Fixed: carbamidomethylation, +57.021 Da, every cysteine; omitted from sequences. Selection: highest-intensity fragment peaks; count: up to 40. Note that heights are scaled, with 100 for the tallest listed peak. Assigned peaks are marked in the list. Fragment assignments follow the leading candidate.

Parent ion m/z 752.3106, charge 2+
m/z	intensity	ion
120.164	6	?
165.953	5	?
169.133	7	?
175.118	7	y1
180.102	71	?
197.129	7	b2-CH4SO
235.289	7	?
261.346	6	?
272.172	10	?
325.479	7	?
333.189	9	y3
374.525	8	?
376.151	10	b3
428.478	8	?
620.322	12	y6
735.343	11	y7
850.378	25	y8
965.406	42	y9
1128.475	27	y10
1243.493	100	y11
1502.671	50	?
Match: LM[+15.9949]DYDDDGMVSAR
Certainty: 99%
Modified residues: oxidation on M2; Elemental formula: C60H94N16O25S2; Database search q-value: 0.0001; Protein match: TBC1 domain family member 9 (LOC113504654, A0A7E5WQ48); Location: 845-857; Protein's organism: Trichoplusia ni; Observed mass: 1502.607 Da; Order taken from the database: L1-M2, G8-V10, S11-A12

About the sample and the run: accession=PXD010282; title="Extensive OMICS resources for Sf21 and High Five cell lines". The study's record names Spodoptera frugiperda and Trichoplusia ni. Sample details: strain: High Five; material: cells; extract: tryptic peptides, high pH reversed-phase prefractionated; method: MaxQuant Andromeda peak list, HCD FTMS. The proteins were cleaved with trypsin. Note that fragments of known charge are reported as if singly charged.